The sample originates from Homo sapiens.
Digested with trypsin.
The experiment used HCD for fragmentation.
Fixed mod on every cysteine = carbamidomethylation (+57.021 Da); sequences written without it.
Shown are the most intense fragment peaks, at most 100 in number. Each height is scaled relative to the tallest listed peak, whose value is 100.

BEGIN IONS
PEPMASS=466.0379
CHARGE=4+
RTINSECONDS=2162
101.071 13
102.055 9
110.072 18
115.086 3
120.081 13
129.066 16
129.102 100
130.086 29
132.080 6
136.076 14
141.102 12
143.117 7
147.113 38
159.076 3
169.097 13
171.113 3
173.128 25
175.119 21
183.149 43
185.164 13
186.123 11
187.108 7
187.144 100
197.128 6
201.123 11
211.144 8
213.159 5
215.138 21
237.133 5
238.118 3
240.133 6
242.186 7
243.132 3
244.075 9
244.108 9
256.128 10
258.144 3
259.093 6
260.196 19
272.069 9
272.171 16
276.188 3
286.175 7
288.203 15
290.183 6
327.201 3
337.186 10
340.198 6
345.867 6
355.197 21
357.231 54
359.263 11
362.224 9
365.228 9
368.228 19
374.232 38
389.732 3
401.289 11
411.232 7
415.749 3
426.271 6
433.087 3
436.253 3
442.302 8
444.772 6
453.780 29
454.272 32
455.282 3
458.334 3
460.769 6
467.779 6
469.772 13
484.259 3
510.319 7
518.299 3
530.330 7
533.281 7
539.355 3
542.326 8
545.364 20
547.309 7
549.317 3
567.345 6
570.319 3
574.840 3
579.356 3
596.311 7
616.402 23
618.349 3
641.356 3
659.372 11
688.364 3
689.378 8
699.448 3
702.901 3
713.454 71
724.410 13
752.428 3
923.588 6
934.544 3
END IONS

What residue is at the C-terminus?
K (lysine).

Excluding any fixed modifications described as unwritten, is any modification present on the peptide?
No.

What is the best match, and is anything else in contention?
TLKVHSSGKPIPASVVLK
Estimated probability: 99%
Also possible: none found

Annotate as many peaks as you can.
110.072: imm H; 129.102: y1-H2O; 130.086: y1-NH3; 147.113: y1; 187.144: a2; 197.128: b2-H2O; 215.138: b2; 238.118: internal PAS-H2O; 240.133: internal ASV-H2O; 242.186: y2-H2O; 256.128: internal PAS; 258.144: internal ASV; 260.196: y2; 286.175: internal SVV; 290.183: b5++; 345.867: b10+++; 355.197: internal PASV; 357.231: y7++; 359.263: y3; 365.228: internal KVH; 442.302: b4; 453.780: y9-NH3++; 458.334: y4; 460.769: b9-H2O++; 469.772: b9++; 518.299: b10++; 545.364: y5; 567.345: internal PASVVL; 574.840: b11++; 579.356: b5; 616.402: y6; 713.454: y7; 923.588: y9

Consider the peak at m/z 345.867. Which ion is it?
Peak at m/z 345.867, assigned b10+++: the first 10 residues (TLKVHSSGKP), charge 3+.

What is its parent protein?
A-kinase anchor protein 4 (AKAP4, Q5JQC9), residues 351 to 368.